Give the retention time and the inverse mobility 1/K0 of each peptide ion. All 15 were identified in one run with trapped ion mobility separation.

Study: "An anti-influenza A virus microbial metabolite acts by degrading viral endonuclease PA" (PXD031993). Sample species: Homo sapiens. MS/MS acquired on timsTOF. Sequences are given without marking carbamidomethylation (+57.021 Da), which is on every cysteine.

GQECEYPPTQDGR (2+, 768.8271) RT 13.1 min; 1/K0 = 0.987
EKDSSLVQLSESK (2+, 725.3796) RT 23.4 min; 1/K0 = 0.996
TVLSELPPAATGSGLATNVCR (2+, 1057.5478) RT 58.8 min; 1/K0 = 1.209
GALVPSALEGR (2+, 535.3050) RT 40.3 min; 1/K0 = 0.864
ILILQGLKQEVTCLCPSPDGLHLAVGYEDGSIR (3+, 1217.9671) RT 80.4 min; 1/K0 = 1.230
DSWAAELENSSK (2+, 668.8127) RT 44.8 min; 1/K0 = 0.969
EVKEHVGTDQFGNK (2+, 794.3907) RT 10.3 min; 1/K0 = 1.049
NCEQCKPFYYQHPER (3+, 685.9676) RT 17.0 min; 1/K0 = 0.915
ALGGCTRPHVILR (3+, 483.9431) RT 20.1 min; 1/K0 = 0.860
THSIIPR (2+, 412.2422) RT 12.7 min; 1/K0 = 0.797
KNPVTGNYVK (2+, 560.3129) RT 11.2 min; 1/K0 = 0.878
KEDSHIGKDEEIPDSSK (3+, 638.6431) RT 8.7 min; 1/K0 = 0.924
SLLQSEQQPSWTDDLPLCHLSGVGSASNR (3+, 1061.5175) RT 73.3 min; 1/K0 = 1.059
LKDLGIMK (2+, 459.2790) RT 26.1 min; 1/K0 = 0.823
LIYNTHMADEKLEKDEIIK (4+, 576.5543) RT 37.5 min; 1/K0 = 0.885